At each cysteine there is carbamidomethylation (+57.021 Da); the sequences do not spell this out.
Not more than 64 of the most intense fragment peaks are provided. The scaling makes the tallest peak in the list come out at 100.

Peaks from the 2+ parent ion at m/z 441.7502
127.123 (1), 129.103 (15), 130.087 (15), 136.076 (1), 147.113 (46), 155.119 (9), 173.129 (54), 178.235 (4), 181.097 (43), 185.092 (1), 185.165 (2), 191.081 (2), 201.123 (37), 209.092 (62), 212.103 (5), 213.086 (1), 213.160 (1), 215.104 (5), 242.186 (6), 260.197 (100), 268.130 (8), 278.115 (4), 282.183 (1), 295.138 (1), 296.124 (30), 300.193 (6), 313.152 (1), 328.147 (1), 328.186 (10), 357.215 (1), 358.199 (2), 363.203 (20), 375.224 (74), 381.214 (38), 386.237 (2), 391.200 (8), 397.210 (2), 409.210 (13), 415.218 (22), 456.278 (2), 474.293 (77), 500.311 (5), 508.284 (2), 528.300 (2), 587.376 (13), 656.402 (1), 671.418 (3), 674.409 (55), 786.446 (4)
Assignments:
ion	m/z
y1 +K	147.113
y2 +I	260.197
y3 +D	375.224
y4 +V	474.293
y5 +L	587.376
y6 +S	674.409
y7 2+ +P	386.237
b2 +(-17.03)-QP	209.092
b3 +S	296.124
b4 +L	409.210
y1-H2O	129.103
y1-NH3	130.087
y2-H2O	242.186
y3-H2O	357.215
y3-NH3	358.199
y4-H2O	456.278
y6-H2O	656.402
b2-H2O	191.081
b3-H2O	278.115
b4-H2O	391.200
a2	181.097
a3	268.130
a4	381.214
int SL-CO	173.129
int PS	185.092
int LV-CO	185.165
int SL	201.123
int LV	213.160
int VD	215.104
int SLV-H2O	282.183
int SLV	300.193
int LVD	328.186
int SLVD	415.218
Candidates, best first:
- (-17.03)-QPSLVDIK | 99%
PTMs: cyclisation to pyroglutamate on the N-terminus
Formula: C40H67N9O13
Theoretical neutral mass: 881.4858 Da
Mass error: +0.0 ppm
Bond coverage: 7 of 7
Stretches of unproven order: none

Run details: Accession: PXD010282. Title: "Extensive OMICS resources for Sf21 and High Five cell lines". The study covers Spodoptera frugiperda and Trichoplusia ni. Sample details: strain: High Five; material: cells; extract: tryptic peptides, high pH reversed-phase prefractionated; method: MaxQuant Andromeda peak list, HCD FTMS. The peptides come from proteins digested with trypsin. Peaks come from MaxQuant's processed lists, in which most multiply charged fragments are given as 1+.